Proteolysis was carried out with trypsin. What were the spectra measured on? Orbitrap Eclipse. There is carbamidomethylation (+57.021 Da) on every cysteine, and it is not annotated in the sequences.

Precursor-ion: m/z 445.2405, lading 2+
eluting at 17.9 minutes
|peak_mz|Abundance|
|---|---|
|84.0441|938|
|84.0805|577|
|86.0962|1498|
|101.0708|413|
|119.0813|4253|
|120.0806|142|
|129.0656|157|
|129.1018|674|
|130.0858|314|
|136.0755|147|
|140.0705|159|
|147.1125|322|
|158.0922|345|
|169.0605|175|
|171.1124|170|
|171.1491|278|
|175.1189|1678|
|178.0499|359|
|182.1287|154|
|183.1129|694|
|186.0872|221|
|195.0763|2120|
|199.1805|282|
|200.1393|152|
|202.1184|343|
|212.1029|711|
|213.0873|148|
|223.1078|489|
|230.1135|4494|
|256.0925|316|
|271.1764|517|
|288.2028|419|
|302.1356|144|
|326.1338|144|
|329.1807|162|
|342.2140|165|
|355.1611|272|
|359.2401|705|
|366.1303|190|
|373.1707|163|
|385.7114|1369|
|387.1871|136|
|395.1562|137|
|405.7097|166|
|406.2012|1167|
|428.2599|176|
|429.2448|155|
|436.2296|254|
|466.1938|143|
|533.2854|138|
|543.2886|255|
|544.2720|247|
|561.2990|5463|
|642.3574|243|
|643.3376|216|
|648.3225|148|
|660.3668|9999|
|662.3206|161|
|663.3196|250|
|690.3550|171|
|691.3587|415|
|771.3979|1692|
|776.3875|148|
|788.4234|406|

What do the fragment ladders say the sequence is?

From precursor m/z 445.2405 and charge 2+, the neutral mass comes to 888.466 Da.

With water plus a proton (19.018) as the starting point, the y ladder from the C-terminus reads:
y1 175.1189: +156.1011 = R
y2 288.2028: +113.0839 = L/I
y3 359.2401: +71.0373 = A
y5 561.2990: +202.0589 = a gap (could be A + M, or D + S, in either order)
y6 660.3668: +99.0678 = V
y7 788.4234: +128.0566 = Q
How far from the last y ion to MH+? 101.05 = T

The b-ion series, read from the N-terminus, with a start of 1.007 (one proton):
b2 230.1135: +229.1062 = a gap (could be Q + T, in either order)
b3 329.1807: +99.0672 = V

Together the steps give TQV[gap 202.0589]ALR, with each open stretch written as its mass. Mass does not tell L from I, so L stands for either.

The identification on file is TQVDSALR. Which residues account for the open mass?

DS accounts for the 202.0589 gap (calc. 202.059).
Calculated mass 888.466 Da; observed 888.466 Da.

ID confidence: 0.99
Explained peaks: 175.1189 y(1); 288.2028 y(2); 359.2401 y(3); 561.2990 y(5); 660.3668 y(6); 788.4234 y(7); 230.1135 b(2); 329.1807 b(3); 158.0922 y(1)-NH3; 271.1764 y(2)-NH3; 342.2140 y(3)-NH3; 428.2599 y(4)-H2O; 429.2448 y(4)-NH3; 543.2886 y(5)-H2O; 544.2720 y(5)-NH3; 642.3574 y(6)-H2O; 643.3376 y(6)-NH3; 771.3979 y(7)-NH3; 385.7114 y(7)-H2O²⁺; 212.1029 b(2)-H2O; 213.0873 b(2)-NH3; 202.1184 a(2); 302.1356 int(VDS); 373.1707 int(VDSA); 387.1871 int(DSAL); 84.0441 Imm-Q-NH3; 86.0962 Imm-L/I; 101.0708 Imm-Q